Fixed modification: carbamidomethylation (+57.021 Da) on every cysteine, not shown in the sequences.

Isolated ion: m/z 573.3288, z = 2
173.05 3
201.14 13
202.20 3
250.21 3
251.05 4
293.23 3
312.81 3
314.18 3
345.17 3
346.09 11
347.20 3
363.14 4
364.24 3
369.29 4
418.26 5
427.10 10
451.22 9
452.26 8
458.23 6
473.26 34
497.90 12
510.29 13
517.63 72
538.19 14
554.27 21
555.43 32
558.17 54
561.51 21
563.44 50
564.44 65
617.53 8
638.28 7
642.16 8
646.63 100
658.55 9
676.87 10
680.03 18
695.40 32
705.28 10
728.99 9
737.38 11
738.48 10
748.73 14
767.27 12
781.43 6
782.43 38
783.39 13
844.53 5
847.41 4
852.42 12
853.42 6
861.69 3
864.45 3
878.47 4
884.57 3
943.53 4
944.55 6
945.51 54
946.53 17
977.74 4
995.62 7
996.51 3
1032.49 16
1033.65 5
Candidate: ISYSGQFLVK(+4.03), almost certain
Modified residues: a SILAC label on K10; Precursor mass error: +0.0 ppm; Intensity explained: 35%; Bonds covered: 8 of 9; Species: Homo sapiens; Precursor neutral mass: 1144.643 Da; Order taken from the database: G5-Q6
Peaks accounted for:
- a2, 173.05
- b2, 201.14
- y2, 250.21
- y3-18, 345.17
- b3-18, 346.09
- y3, 363.14
- b4, 451.22
- y8^2+, 473.26
- y4, 510.29
- precursor-18^2+, 564.44
- y6, 695.40
- y7, 782.43
- b8-18, 878.47
- y8, 945.51
- y8 isotope, 946.53
- b9, 995.62
- b9 isotope, 996.51
- y9, 1032.49
- y9 isotope, 1033.65

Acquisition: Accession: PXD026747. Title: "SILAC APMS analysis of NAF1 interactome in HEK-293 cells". Source species: Homo sapiens. The sample: strain: Flp-In T-REx 293; material: cells; time: 3 h induction. enzyme=trypsin. What were the spectra measured on? LTQ Orbitrap Elite. MS2 resolution: low (0.5 m/z tolerance).